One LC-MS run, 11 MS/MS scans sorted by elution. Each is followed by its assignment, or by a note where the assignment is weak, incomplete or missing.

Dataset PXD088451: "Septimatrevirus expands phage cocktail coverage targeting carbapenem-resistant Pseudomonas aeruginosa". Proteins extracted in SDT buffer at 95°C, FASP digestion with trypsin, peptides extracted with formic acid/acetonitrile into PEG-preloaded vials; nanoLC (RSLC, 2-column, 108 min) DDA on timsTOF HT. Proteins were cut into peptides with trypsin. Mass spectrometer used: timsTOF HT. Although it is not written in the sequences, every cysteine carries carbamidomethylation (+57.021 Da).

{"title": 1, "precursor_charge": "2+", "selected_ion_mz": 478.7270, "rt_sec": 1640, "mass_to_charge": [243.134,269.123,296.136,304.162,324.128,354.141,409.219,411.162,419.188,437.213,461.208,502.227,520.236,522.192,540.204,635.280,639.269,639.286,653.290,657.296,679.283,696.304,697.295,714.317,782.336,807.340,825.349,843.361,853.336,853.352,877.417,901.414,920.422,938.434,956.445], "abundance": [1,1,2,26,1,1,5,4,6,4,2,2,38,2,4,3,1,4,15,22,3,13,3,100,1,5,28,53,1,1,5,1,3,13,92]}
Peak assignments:
* 714.32 = y6
* 956.45 = prec
* 843.36 = y7
* 520.24 = y4
* 825.35 = y7-H2O
* 304.16 = y2
* 657.30 = y5
* 653.29 = b6
* 696.30 = y6-H2O
* 419.19 = y3
* 409.22 = a4
* 437.21 = b4
* 639.29 = y5-H2O
* 411.16 = int GHTD
* 635.28 = b6-H2O
* 697.30 = y6-NH3
* 502.23 = y4-H2O
* 296.14 = int GHT
* 243.13 = b2
* 324.13 = int EGH
* 782.34 = b7
* 354.14 = int HTD
Proposed peptide: LEGHTDER, 0.99
Intensity explained: 91%
Peptide ends: one end was not made by the enzyme

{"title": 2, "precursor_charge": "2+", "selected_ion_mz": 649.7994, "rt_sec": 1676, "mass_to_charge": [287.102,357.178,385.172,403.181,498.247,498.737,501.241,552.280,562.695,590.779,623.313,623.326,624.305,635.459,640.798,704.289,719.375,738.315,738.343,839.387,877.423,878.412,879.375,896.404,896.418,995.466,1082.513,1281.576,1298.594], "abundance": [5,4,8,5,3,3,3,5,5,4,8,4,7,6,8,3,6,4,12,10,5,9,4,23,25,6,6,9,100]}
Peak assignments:
* 1298.59 = prec
* 896.42 = y8
* 738.34 = y6
* 839.39 = y7
* 878.41 = y8-H2O
* 385.17 = b4-H2O
* 640.80 = prec-H2O++
* 623.31 = y5
* 1082.51 = y10
* 995.47 = y9
* 403.18 = b4
* 552.28 = y4
* 879.38 = y8-NH3
* 498.25 = y9++
Proposed peptide: TDSVGTDAYNQK, 0.99
Intensity explained: 70%
Peptide ends: one end was not made by the enzyme

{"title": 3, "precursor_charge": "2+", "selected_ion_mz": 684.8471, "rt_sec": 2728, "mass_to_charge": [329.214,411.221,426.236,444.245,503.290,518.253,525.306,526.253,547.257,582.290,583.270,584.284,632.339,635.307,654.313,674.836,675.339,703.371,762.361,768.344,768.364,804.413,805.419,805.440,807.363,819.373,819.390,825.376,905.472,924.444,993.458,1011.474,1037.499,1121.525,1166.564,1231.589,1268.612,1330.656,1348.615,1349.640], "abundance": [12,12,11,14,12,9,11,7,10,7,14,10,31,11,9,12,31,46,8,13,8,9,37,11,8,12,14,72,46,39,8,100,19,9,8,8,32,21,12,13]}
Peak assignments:
* 1011.47 = y10
* 825.38 = y8
* 924.44 = y9
* 1268.61 = y13
* 675.34 = prec-H2O++
* 583.27 = y5
* 444.25 = b5
* 768.34 = y7
* 411.22 = y3
* 426.24 = b5-H2O
* 525.31 = b6-H2O
* 654.31 = y6
* 993.46 = y10-H2O
* 807.36 = y8-H2O
* 526.25 = y4
* 582.29 = y12-H2O++
Proposed peptide: VSGLSVGNAGDTYK as its M+1 isotope, 0.99
Intensity explained: 50%

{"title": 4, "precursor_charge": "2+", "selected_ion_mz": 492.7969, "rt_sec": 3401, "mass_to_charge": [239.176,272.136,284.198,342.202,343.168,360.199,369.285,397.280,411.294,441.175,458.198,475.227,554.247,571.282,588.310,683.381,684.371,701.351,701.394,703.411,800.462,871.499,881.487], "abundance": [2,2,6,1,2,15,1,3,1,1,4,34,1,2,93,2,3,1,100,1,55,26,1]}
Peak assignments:
* 701.39 = y6
* 588.31 = y5
* 800.46 = y7
* 475.23 = y4
* 871.50 = y8
* 360.20 = y3
* 284.20 = b3
* 458.20 = y4-NH3
* 397.28 = b4
* 684.37 = y6-NH3
* 343.17 = y3-NH3
* 683.38 = y6-H2O
* 272.14 = y2-NH3
* 571.28 = y5-NH3
* 369.29 = a4
* 342.20 = int LLD
Proposed peptide: LAVLLDANR, 0.99
Intensity explained: 98%
Peptide ends: one end was not made by the enzyme

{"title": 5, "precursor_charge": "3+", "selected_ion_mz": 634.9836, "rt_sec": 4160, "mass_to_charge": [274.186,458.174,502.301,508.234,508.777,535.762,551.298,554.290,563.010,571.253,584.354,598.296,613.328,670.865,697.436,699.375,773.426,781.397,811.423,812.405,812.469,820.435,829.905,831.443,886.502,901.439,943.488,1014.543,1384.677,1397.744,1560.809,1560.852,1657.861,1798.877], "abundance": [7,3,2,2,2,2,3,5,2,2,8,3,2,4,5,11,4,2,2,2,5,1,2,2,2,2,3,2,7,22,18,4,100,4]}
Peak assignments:
* 1657.86 = y14
* 1397.74 = y12
* 1560.81 = y13
* 699.38 = y12++
* 274.19 = y2
* 670.87 = y11++
* 613.33 = y10-H2O++
* 502.30 = y4
* 820.44 = y14-H2O++
Proposed peptide: NMPYGPEVIREDLDVR, 0.90
Intensity explained: 68%
Peptide ends: one end was not made by the enzyme

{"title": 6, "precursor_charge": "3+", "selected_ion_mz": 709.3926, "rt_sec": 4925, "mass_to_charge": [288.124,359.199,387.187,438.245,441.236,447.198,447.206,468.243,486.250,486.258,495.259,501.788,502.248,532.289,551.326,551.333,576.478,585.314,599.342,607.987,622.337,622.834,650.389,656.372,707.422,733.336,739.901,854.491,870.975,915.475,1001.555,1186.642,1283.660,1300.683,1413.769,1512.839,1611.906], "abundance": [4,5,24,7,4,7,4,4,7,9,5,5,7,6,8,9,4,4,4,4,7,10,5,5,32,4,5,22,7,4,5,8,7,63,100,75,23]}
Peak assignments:
* 1413.77 = y14
* 1512.84 = y15
* 1300.68 = y13
* 707.42 = y7
* 387.19 = int ASEV
* 1611.91 = y16
* 854.49 = y8
* 622.83 = y12++ iso1
* 551.33 = y5
* 1186.64 = y11
* 1283.66 = y13-NH3
* 438.25 = y4
* 870.98 = y17++
* 622.34 = y12++
* 1001.56 = y9
* 585.31 = y11-NH3++
Proposed peptide: ARASEVVIGGANFFGVLGHPK, 0.99
Intensity explained: 78%
Peptide ends: one end was not made by the enzyme

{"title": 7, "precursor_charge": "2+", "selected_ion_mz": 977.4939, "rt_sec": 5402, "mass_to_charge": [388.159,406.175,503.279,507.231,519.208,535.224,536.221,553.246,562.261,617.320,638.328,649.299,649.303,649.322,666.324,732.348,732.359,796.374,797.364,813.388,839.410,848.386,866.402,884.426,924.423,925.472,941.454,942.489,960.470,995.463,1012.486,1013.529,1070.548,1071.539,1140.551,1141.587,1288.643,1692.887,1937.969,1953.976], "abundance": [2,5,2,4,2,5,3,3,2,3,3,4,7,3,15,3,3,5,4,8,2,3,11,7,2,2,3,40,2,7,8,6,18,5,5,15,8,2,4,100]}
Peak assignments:
* 1953.98 = prec
* 942.49 = y8
* 1070.55 = y10
* 1141.59 = y11
* 666.32 = b6
* 866.40 = b8-H2O
* 813.39 = b7
* 1012.49 = b10
* 1288.64 = y12
* 884.43 = b8
* 995.46 = b10-NH3
* 1013.53 = y9
* 535.22 = b5-H2O
* 796.37 = b7-NH3
* 406.18 = b4
* 649.30 = b6-NH3
* 617.32 = y5
* 638.33 = a6
* 553.25 = b5
* 941.45 = b9
* 732.35 = y6
* 536.22 = b5-NH3
* 388.16 = b4-H2O
* 1692.89 = y16
* 924.42 = b9-NH3
* 925.47 = y8-NH3
* 503.28 = y4
Proposed peptide: NFGSFLFAGAPLDNDQIK, 0.99
Intensity explained: 86%
Peptide ends: one end was not made by the enzyme

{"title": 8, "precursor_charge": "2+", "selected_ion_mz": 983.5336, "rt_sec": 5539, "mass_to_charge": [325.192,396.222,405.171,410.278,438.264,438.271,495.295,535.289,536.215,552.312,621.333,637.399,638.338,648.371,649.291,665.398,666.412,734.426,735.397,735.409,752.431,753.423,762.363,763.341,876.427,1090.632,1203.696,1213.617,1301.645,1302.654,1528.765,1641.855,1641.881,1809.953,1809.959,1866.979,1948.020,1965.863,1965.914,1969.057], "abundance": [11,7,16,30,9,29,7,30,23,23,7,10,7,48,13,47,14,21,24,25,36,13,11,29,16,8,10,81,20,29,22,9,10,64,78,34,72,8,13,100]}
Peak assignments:
* 1809.95 = y16
* 648.37 = b7-NH3
* 665.40 = b7
* 752.43 = b8
* 1866.98 = y17
* 410.28 = a5
* 535.29 = b6-NH3
* 763.34 = y6
* 1302.65 = y11 iso1
* 438.27 = b5
* 735.41 = b8-NH3
* 552.31 = b6
* 536.22 = y4
* 1528.77 = y13
* 734.43 = b8-H2O
* 1301.65 = y11
* 405.17 = y3
* 876.43 = y7
* 649.29 = y5
* 325.19 = b4
* 1203.70 = b12
* 637.40 = a7
* 1641.86 = y14
* 1090.63 = b11
* 396.22 = int PALN
Proposed peptide: VGPALNLSPQLINLMN[Deamidated]DR, 0.95
Intensity explained: 57%

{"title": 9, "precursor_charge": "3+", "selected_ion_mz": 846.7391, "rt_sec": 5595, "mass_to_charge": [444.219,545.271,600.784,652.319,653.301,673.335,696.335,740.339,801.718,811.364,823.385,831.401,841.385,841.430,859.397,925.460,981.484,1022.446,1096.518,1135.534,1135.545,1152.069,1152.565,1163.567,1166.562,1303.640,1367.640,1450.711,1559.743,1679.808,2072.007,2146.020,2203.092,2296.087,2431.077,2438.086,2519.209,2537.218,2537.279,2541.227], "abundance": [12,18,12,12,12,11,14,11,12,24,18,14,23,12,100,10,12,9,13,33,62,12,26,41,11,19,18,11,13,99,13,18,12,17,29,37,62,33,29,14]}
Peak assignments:
* 859.40 = y8
* 1679.81 = b15
* 1135.55 = b10
* 811.36 = b7
* 841.39 = y8-H2O
* 1303.64 = b12
* 545.27 = int PAFQT
* 2146.02 = b20
* 696.34 = b6
* 653.30 = int PPSQGW
* 1450.71 = b13
Proposed peptide: TYGFLNDPNLPAFQTPPSQGWST, 0.90
Intensity explained: 42%
Peptide ends: one end was not made by the enzyme

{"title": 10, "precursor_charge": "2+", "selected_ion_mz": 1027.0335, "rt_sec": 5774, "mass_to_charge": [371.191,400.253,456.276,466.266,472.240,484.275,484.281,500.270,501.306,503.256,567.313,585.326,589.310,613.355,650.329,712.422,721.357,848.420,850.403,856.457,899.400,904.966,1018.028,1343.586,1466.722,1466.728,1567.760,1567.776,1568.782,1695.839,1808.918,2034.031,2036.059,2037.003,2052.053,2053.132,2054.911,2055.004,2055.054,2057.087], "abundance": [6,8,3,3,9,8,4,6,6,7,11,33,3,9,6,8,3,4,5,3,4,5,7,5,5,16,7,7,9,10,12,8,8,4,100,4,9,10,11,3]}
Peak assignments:
* 585.33 = b6
* 1466.73 = y14
* 1808.92 = y18
* 567.31 = b6-H2O
* 1695.84 = y17
* 1568.78 = y15 iso1
* 484.28 = b5
* 1567.78 = y15
* 503.26 = y5
* 650.33 = y6
* 904.97 = y18++
* 850.40 = y8
* 848.42 = y17++
* 721.36 = y7
* 466.27 = b5-H2O
Proposed peptide: ELIGATPASTFLEAFGN[Deamidated]GVR as its M+2 isotope, 0.60

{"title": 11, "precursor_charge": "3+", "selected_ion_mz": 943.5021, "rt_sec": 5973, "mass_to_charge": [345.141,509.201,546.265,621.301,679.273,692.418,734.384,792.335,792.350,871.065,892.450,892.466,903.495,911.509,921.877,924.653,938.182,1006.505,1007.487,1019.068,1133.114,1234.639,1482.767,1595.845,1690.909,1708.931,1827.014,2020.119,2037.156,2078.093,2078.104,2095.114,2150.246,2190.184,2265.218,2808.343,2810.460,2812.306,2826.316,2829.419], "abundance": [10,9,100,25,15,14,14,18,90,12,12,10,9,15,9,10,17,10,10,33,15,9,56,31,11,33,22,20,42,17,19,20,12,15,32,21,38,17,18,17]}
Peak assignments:
* 546.27 = y5-H2O
* 792.35 = b7
* 1482.77 = b14
* 2037.16 = y20
* 1019.07 = y20++
* 1708.93 = b16
* 2265.22 = b22
* 1595.85 = b15
* 621.30 = y6
* 1827.01 = y18
* 2095.11 = b20
* 2020.12 = y20-NH3
* 2078.09 = b20-NH3
* 679.27 = b6
* 2190.18 = b21-H2O
* 734.38 = y7
* 892.45 = y9
* 2150.25 = y21
* 1690.91 = b16-H2O
* 1007.49 = y10
* 345.14 = b3
Proposed peptide: SQEYGNIPLPVGNLIIIDGTIGW[Oxidation]SGAK, 0.35